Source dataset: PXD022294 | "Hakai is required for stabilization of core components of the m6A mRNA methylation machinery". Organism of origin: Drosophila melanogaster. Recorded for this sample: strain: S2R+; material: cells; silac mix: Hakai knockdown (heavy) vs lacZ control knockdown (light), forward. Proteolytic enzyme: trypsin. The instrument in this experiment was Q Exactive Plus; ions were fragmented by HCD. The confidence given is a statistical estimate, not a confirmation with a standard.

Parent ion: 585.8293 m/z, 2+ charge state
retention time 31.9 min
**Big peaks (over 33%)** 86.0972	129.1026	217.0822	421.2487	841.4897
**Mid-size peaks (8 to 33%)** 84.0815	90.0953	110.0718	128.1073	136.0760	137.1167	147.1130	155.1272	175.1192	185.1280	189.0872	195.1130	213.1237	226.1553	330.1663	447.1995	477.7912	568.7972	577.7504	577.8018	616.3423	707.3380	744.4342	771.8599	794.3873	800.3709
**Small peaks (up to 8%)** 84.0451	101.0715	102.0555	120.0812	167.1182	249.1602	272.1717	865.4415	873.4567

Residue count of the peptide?
It contains 10 residues.

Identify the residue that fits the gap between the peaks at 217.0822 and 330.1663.
Spacing 113.0841 -> leucine or isoleucine (L/I), residue mass 113.0841.

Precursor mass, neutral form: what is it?
1169.644 Da; that is (m/z − 1.00728) times 2.

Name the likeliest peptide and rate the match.
SEIPKQEALR, high, 99%

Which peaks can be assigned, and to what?
175.1192 y1 | 616.3423 y5 | 744.4342 y6 | 841.4897 y7 | 421.2487 y7²⁺ | 477.7912 y8²⁺ | 217.0822 b2 | 330.1663 b3 | 865.4415 b8-H2O | 189.0872 a2 | 185.1280 AL internal | 226.1553 PK internal | 84.0451 imm E-H2O | 84.0815 imm K-NH3 | 86.0972 imm L/I | 101.0715 imm Q | 102.0555 imm E

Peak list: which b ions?
b2 and b3.

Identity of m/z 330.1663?
m/z 330.1663: b3, the first 3 residues (SEI), charge 1+.

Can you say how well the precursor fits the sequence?
Computed m/z 585.8275, giving +3.1 ppm error.